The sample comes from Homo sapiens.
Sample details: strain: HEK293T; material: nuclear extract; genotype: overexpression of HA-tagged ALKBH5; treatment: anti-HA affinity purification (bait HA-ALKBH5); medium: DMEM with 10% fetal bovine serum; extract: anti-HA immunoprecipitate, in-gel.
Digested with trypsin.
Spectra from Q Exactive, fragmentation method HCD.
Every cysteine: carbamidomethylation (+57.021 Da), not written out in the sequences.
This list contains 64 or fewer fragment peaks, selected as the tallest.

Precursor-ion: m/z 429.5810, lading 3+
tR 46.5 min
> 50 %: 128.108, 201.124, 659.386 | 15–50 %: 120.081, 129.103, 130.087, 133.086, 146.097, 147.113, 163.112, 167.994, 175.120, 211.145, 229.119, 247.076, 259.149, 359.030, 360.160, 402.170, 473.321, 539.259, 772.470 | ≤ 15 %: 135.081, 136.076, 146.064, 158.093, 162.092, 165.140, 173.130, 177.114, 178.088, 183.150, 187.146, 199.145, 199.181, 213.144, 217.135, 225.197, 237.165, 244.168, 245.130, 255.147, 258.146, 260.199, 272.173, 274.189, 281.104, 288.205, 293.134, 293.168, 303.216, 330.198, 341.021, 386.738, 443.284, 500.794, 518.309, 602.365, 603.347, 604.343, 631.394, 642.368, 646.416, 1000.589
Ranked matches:
#1 [Acetyl]-LMDLLGEGLKR (confidence 85%)
Modified residues: acetylation on the N-terminus | Calculated monoisotopic mass: 1285.7064 Da | Mass error: +11.5 ppm | Matched intensity: 40% | Protein match: Arginine--tRNA ligase, cytoplasmic (RARS1, P54136) | Organism: Homo sapiens | Stretches of unproven order: L1-M2, G8-L9
Peak identities:
175.120,y(1)
303.216,y(2)
473.321,y(4)
237.165,y(4)^2+
602.365,y(5)
659.386,y(6)
330.198,y(6)^2+
772.470,y(7)
386.738,y(7)^2+
443.284,y(8)^2+
1000.589,y(9)
500.794,y(9)^2+
402.170,b(3)
158.093,y(1)-NH3
293.168,y(5)-NH3^2+
128.108,a(1)
259.149,a(2)
360.160,int. MDL